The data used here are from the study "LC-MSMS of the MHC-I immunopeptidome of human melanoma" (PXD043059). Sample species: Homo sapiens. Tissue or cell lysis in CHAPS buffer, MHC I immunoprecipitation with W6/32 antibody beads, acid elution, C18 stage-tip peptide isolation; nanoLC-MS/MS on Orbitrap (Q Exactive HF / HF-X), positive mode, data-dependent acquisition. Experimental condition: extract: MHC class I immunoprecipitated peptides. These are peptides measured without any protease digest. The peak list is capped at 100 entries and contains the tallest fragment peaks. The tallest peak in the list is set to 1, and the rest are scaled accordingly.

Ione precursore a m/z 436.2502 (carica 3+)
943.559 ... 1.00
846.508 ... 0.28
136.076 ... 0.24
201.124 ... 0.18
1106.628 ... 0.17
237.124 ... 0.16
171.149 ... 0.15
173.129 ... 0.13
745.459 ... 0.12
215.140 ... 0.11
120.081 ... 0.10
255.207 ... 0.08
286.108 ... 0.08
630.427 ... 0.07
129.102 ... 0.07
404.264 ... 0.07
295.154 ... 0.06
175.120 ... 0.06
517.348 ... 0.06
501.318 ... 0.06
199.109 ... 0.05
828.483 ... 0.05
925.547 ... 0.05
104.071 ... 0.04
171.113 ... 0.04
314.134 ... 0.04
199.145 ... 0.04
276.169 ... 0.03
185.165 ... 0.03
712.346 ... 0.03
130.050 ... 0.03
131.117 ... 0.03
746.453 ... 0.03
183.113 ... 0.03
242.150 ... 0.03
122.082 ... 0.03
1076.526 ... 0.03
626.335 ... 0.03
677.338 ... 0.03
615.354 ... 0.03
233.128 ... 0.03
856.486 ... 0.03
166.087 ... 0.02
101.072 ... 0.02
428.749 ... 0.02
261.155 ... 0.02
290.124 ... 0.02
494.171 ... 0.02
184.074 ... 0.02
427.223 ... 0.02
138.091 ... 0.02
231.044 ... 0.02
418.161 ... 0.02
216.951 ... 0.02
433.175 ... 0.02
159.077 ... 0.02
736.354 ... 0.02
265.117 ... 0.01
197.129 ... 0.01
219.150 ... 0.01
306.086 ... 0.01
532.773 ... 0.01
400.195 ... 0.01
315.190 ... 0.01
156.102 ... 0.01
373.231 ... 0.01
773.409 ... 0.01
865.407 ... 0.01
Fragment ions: 175.120 y1; 276.169 y2; 404.264 y3; 517.348 y4; 630.427 y5; 745.459 y6; 373.231 y6++; 846.508 y7; 943.559 y8; 315.190 y8+++; 1106.628 y9; 201.124 b2; 925.547 y8-H2O; 183.113 b2-H2O; 173.129 a2; 171.113 PT-CO internal; 199.109 PT internal; 237.124 TY-CO internal; 265.117 TY internal; 314.134 PTD internal; 427.223 PTDL internal; 136.076 immonium Y
Top candidate: VTYPTDLIKTR
Probability: 99%
Runners-up: none found
Modified residues: none; Calculated mass: 1305.7293 Da; Explained intensity: 64%; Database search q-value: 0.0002